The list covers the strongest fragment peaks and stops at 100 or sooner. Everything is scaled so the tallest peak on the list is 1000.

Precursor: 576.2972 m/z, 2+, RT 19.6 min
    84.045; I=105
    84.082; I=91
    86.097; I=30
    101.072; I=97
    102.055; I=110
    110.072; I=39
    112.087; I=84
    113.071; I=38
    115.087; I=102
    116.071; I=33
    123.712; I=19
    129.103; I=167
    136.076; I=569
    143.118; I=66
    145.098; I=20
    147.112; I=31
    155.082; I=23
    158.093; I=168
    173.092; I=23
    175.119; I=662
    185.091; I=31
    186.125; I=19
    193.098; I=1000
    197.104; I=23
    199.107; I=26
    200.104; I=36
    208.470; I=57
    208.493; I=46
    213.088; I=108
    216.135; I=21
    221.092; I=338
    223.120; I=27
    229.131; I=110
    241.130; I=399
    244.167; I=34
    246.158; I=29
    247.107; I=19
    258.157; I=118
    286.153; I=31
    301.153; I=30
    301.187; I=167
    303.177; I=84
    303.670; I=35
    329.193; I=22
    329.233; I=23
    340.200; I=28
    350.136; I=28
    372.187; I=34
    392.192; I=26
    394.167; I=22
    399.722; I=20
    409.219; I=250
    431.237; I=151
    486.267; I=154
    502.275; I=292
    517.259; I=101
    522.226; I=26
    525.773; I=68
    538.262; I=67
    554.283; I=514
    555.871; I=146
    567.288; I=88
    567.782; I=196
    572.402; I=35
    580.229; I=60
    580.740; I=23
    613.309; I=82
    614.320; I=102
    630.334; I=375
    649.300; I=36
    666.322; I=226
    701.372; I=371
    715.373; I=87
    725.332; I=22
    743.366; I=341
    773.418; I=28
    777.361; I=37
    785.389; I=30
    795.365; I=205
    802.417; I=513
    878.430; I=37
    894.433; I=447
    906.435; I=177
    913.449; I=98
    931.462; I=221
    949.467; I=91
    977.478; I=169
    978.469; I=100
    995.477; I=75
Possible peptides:
1. TRVEQEYAR 99%
Mods: none
Molecular formula: C48H78N16O17
Explained intensity: 46%
Cleavages seen: 8 of 8
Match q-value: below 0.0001
Residues whose order the peaks leave open: none
Peaks accounted for:
175.119 → y1
246.158 → y2
409.219 → y3
538.262 → y4
666.322 → y5
795.365 → y6
894.433 → y7
525.773 → y8 2+
258.157 → b2
486.267 → b4
614.320 → b5
743.366 → b6
372.187 → b6 2+
906.435 → b7
977.478 → b8
158.093 → y1-NH3
229.131 → y2-NH3
392.192 → y3-NH3
649.300 → y5-NH3
777.361 → y6-H2O
517.259 → y8-NH3 2+
241.130 → b2-NH3
340.200 → b3-NH3
329.233 → a3
715.373 → a6
567.288 → precursor-H2O 2+
567.782 → precursor-NH3 2+
84.045 → immonium E-H2O
101.072 → immonium Q
102.055 → immonium E
112.087 → immonium R-NH3
136.076 → immonium Y

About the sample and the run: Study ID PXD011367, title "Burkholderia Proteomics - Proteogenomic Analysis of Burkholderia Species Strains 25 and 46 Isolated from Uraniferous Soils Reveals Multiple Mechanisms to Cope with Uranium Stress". The specimen is from Burkholderia sp. H5.7(2011). Recorded for this sample: strain: SRS-46; genome: SAMN08567954; material: cells; treatment: uranyl nitrate; dose: 1000 µM uranium; time: 1 day; medium: 4 M medium with 0.04% yeast extract. Digestion was done with trypsin. Note that the instrument was Q Exactive.